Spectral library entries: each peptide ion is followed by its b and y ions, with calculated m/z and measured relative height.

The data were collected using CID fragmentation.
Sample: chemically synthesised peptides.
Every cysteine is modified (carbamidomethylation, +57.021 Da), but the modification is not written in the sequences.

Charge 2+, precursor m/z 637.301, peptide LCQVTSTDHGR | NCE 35
585.274; 100 [y5],
773.354; 63 [y7],
672.306; 38 [y6],
1000.481; 35 [y9],
402.181; 26 [b3],
872.422; 25 [y8],
501.249; 23 [b4],
369.199; 22 [y3],
274.122; 21 [b2],
580.759; 19 [y10^2],
602.297; 16 [b5],
484.226; 12 [y4],
500.744; 9 [y9^2],
232.140; 5 [y2],
1042.462; 3 [b9],
1099.484; 3 [b10],
905.403; 3 [b8],
436.715; 2 [y8^2],
293.141; 2 [y5^2],
790.376; 1 [b7]

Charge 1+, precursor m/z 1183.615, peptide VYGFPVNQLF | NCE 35
717.393; 100 [y6],
1018.536; 40 [b9],
905.452; 20 [b8],
921.483; 20 [y8],
864.461; 11 [y7],
663.350; 9 [b6],
777.393; 8 [b7],
521.272; 4 [y4],
564.282; 3 [b5],
1084.546; 3 [y9],
467.229; 1 [b4],
407.229; 1 [y3],
620.340; 1 [y5]

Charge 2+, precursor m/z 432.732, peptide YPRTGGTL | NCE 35
367.185; 100 [b7^2],
733.363; 76 [b7],
351.201; 66 [y7^2],
701.394; 60 [y7],
132.102; 55 [y1],
604.341; 45 [y6],
632.315; 31 [b6],
233.150; 29 [y2],
417.224; 28 [b3],
261.123; 20 [b2],
575.294; 15 [b5],
518.272; 9 [b4],
347.193; 8 [y4],
290.171; 5 [y3],
448.240; 5 [y5],
302.674; 5 [y6^2],
288.150; 2 [b5^2]

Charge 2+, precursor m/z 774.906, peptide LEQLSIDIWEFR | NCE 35
865.420; 100 [y6],
1065.536; 95 [y8],
637.309; 70 [y4],
653.843; 51 [y10^2],
978.504; 49 [y7],
1178.620; 31 [y9],
451.230; 29 [y3],
371.193; 23 [b3],
750.393; 23 [y5],
912.504; 21 [b8],
484.277; 18 [b4],
684.393; 18 [b6],
322.187; 16 [y2],
571.309; 14 [b5],
1098.583; 12 [b9],
799.420; 10 [b7],
1227.626; 9 [b10],
1306.679; 8 [y10],
243.134; 5 [b2],
1374.694; 4 [b11],
718.364; 3 [y11^2],
433.214; 2 [y6^2],
533.272; 1 [y8^2],
489.756; 1 [y7^2],
1435.722; 1 [y11]

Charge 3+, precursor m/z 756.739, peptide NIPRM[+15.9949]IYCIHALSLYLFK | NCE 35
693.344; 100 [b11^2],
931.476; 76 [b15^2],
954.566; 72 [y8],
988.018; 71 [b16^2],
883.529; 66 [y7],
546.316; 57 [y9^2],
1021.042; 51 [y16^2],
657.826; 42 [b10^2],
1091.625; 40 [y9],
1061.552; 39 [b17^2],
1177.586; 35 [b9],
770.445; 28 [y6],
793.403; 22 [b13^2],
683.413; 20 [y5],
741.408; 16 [b6],
294.181; 16 [y2],
570.329; 14 [y4],
749.887; 13 [b12^2],
589.296; 13 [b9^2],
1064.502; 11 [b8],
904.471; 11 [b7],
894.465; 9 [y14^2],
407.265; 7 [y3],
849.945; 7 [b14^2],
1204.709; 6 [y10],
1364.740; 4 [y11],
628.324; 4 [b5],
972.515; 4 [y15^2],
481.288; 4 [b4],
820.947; 3 [y13^2],
228.134; 3 [b2],
371.207; 3 [b6^2],
764.405; 2 [y12^2],
1077.584; 2 [y17^2],
342.210; 2 [y5^2],
1314.645; 1 [b10],
442.268; 1 [y7^2],
325.187; 1 [b3],
241.148; 1 [b4^2],
1385.682; 1 [b11],
1527.803; 1 [y12]

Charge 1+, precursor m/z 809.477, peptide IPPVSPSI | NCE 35
696.393; 100 [y7],
494.297; 48 [b5],
599.340; 34 [y6],
678.382; 13 [b7],
403.219; 12 [y4],
407.265; 12 [b4],
316.187; 8 [y3],
591.350; 4 [b6],
308.197; 2 [b3],
502.287; 1 [y5]

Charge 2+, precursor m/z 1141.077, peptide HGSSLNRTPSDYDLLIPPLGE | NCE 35
1769.882; 100 [b16],
512.271; 80 [y5],
828.902; 7 [b15^2],
1430.630; 7 [b13],
1152.539; 7 [b11],
1656.798; 6 [b15],
415.219; 4 [y4],
933.971; 4 [b17^2],
625.356; 3 [y6],
772.360; 2 [b14^2],
1543.714; 2 [b14],
853.427; 2 [b8],
851.524; 2 [y8],
982.497; 2 [b18^2],
1315.603; 1 [b12],
715.818; 1 [b13^2],
1428.726; 1 [y13],
752.380; 1 [b7],
1129.614; 1 [y10],
950.480; 1 [b9],
1037.512; 1 [b10],
966.551; 1 [y9],
738.440; 1 [y7],
1000.520; 1 [y18^2],
1044.036; 1 [y19^2],
1799.917; 1 [y16],
596.279; 1 [b6],
843.441; 1 [y15^2],
1866.934; 1 [b17],
576.773; 1 [b11^2],
658.305; 1 [b12^2],
482.236; 1 [b5],
1529.773; 1 [y14],
1244.641; 1 [y11],
900.462; 1 [y16^2],
1331.673; 1 [y12],
1913.001; 1 [y17],
369.152; 1 [b4],
519.260; 1 [b10^2]

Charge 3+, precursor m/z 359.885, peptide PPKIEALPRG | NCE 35
490.798; 100 [y9^2],
329.193; 87 [y3],
513.314; 20 [y5],
442.272; 16 [y8^2],
442.277; 16 [y4],
375.231; 16 [b7^2],
755.441; 8 [y7],
565.334; 6 [b5],
642.357; 5 [y6],
636.372; 5 [b6],
318.689; 4 [b6^2],
323.208; 4 [b3],
283.171; 3 [b5^2],
165.100; 3 [y3^2],
221.642; 2 [y4^2],
436.292; 2 [b4],
749.456; 1 [b7],
232.140; 1 [y2],
195.113; 1 [b2],
218.650; 1 [b4^2],
378.224; 1 [y7^2],
257.161; 1 [y5^2],
162.108; 1 [b3^2],
883.536; 1 [y8]

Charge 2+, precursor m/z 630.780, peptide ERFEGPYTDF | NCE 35
548.241; 100 [b9^2],
879.400; 66 [b7],
980.447; 64 [b8],
562.262; 47 [b4],
281.113; 42 [y2],
699.298; 40 [y6],
1095.474; 35 [b9],
382.161; 24 [y3],
619.283; 18 [b5],
642.277; 17 [y5],
490.727; 16 [b8^2],
975.409; 12 [y8],
433.219; 9 [b3],
440.203; 8 [b7^2],
286.151; 8 [b2],
545.224; 7 [y4],
828.341; 6 [y7],
716.336; 4 [b6],
358.672; 1 [b6^2],
566.259; 1 [y9^2],
310.145; 1 [b5^2]

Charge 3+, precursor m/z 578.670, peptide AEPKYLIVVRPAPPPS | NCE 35
669.401; 100 [b12^2],
766.453; 76 [b14^2],
717.927; 31 [b13^2],
397.208; 17 [y4],
767.461; 12 [y14^2],
585.356; 11 [b10^2],
300.155; 8 [y3],
203.103; 8 [y2],
565.298; 6 [y6],
815.466; 5 [b7],
457.771; 4 [b8^2],
820.468; 4 [y8],
721.399; 3 [y7],
507.305; 3 [b9^2],
460.272; 2 [y9^2],
914.535; 2 [b8],
408.237; 2 [b7^2],
410.737; 2 [y8^2],
702.382; 2 [b6],
201.087; 1 [b2],
919.536; 1 [y9],
516.814; 1 [y10^2],
426.235; 1 [b4],
654.887; 1 [y12^2],
1013.603; 1 [b9],
361.203; 1 [y7^2],
298.140; 1 [b3],
295.153; 1 [b5^2],
589.298; 1 [b5],
1032.620; 1 [y10],
1337.794; 1 [b12],
1169.704; 1 [b10]

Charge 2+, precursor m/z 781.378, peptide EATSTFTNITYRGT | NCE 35
597.299; 100 [y5],
925.474; 56 [y8],
693.338; 53 [b12^2],
1072.542; 42 [y9],
496.251; 42 [y4],
824.426; 33 [y7],
721.849; 30 [b13^2],
965.457; 25 [b9],
710.383; 21 [y6],
681.338; 20 [y12^2],
333.188; 19 [y3],
1173.590; 14 [y10],
1260.622; 12 [y11],
1066.505; 11 [b10],
637.283; 7 [b6],
1229.568; 5 [b11],
490.214; 5 [b5],
738.330; 5 [b7],
1361.670; 4 [y12],
852.373; 3 [b8],
630.815; 3 [y11^2],
302.135; 2 [b3],
716.857; 2 [y13^2],
587.299; 2 [y10^2],
389.167; 1 [b4],
1385.670; 1 [b12],
463.241; 1 [y8^2],
1442.691; 1 [b13],
1432.707; 1 [y13]

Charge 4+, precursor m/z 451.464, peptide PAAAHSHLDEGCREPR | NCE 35
545.587; 100 [y14^3],
511.228; 87 [b14^3],
569.266; 76 [y15^3],
272.172; 75 [y2],
566.264; 34 [y9^2],
387.687; 22 [y6^2],
423.532; 21 [y10^3],
509.722; 17 [y8^2],
634.794; 15 [y10^2],
678.310; 14 [y11^2],
498.229; 12 [y12^3],
521.908; 10 [y13^3],
336.664; 9 [b7^2],
393.206; 8 [b8^2],
169.097; 8 [b2],
224.619; 6 [b5^2],
224.779; 6 [b7^3],
175.119; 5 [y1],
746.839; 5 [y12^2],
239.787; 5 [y5^3],
240.134; 5 [b3],
557.315; 4 [y4],
468.214; 4 [b13^3],
535.262; 4 [b6],
311.171; 3 [b4],
515.241; 3 [b10^2],
416.181; 3 [b12^3],
672.321; 3 [b7],
401.214; 2 [y3],
268.135; 2 [b6^2],
543.579; 1 [b15^3],
543.752; 1 [b11^2],
782.358; 1 [y13^2],
785.405; 1 [b8],
362.837; 1 [b11^3],
262.473; 1 [b8^3],
300.816; 1 [b9^3],
343.830; 1 [b10^3],
452.209; 1 [y7^2],
186.443; 1 [y4^3],
340.151; 1 [y8^3],
201.111; 1 [y3^2],
623.767; 1 [b12^2],
452.542; 1 [y11^3],
359.177; 1 [y5^2],
279.161; 1 [y4^2],
774.368; 1 [y6],
903.410; 1 [y7],
258.794; 1 [y6^3],
448.230; 1 [b5],
817.876; 1 [y14^2],
1086.496; 1 [b11],
900.432; 1 [b9],
766.339; 1 [b14^2],
1018.437; 1 [y8]

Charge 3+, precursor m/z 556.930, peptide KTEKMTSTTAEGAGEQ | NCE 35
761.856; 100 [b15^2],
762.326; 100 [y8],
668.824; 30 [b13^2],
604.795; 9 [b11^2],
697.335; 9 [b14^2],
333.140; 4 [y3],
461.199; 4 [y5],
540.274; 3 [b10^2],
633.306; 3 [b12^2],
504.755; 2 [b9^2],
590.242; 2 [y6],
661.279; 1 [y7],
454.231; 1 [b8^2],
404.178; 1 [y4],
276.119; 1 [y2],
770.843; 1 [y15^2],
487.287; 1 [b4],
359.193; 1 [b3],
360.191; 1 [b6^2],
719.376; 1 [b6],
720.320; 1 [y14^2],
950.406; 1 [y10],
863.374; 1 [y9],
618.328; 1 [b5],
655.798; 1 [y13^2],
309.668; 1 [b5^2],
907.455; 1 [b8],
230.150; 1 [b2],
1208.583; 1 [b11],
1008.503; 1 [b9],
806.408; 1 [b7],
180.100; 1 [b3^2],
1182.494; 1 [y12]

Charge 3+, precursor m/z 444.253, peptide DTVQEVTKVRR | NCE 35
557.838; 100 [y9^2],
558.383; 100 [y4],
508.304; 86 [y8^2],
379.753; 8 [y6^2],
217.082; 7 [b2],
500.769; 4 [b9^2],
330.219; 3 [y5^2],
578.820; 3 [b10^2],
175.119; 2 [y1],
608.362; 2 [y10^2],
279.695; 1 [y4^2],
316.150; 1 [b3],
444.209; 1 [b4],
444.275; 1 [y7^2],
573.251; 1 [b5],
331.220; 1 [y2],
430.288; 1 [y3],
659.431; 1 [y5],
672.320; 1 [b6],
1000.531; 1 [b9],
215.648; 1 [y3^2],
773.368; 1 [b7],
451.235; 1 [b8^2],
758.500; 1 [y6],
166.114; 1 [y2^2]